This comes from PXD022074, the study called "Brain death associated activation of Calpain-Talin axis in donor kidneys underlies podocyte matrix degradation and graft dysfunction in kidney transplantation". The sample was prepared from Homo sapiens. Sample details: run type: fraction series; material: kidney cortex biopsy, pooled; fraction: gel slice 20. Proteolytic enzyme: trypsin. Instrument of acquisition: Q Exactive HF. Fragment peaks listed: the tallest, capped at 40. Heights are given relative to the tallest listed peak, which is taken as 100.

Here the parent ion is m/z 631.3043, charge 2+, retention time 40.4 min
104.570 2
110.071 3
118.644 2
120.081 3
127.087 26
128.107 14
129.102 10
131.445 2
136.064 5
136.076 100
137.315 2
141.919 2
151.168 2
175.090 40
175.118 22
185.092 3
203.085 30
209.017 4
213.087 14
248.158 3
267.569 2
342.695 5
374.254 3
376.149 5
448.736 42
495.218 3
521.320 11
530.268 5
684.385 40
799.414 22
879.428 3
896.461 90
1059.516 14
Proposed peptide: AMYPDYFAKR, probability 0.99
Chemical formula: C59H84N14O15S
Explained intensity: 84%
Bonds covered: 7 of 9
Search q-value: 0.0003
Source protein: NADH dehydrogenase [ubiquinone] 1 beta subcomplex subunit 9 (NDUFB9, Q9Y6M9)
Precursor neutral mass: 1260.594 Da
Peak assignments: 175.118 [y1+], 374.254 [y3+], 521.320 [y4+], 684.385 [y5+], 342.695 [y5++], 799.414 [y6+], 896.461 [y7+], 448.736 [y7++], 1059.516 [y8+], 530.268 [y8++], 203.085 [b2+], 879.428 [y7-NH3+], 175.090 [a2+], 185.092 [int(PD-CO)], 213.087 [int(PD)], 376.149 [int(YPD)], 120.081 [imm. F], 136.076 [imm. Y]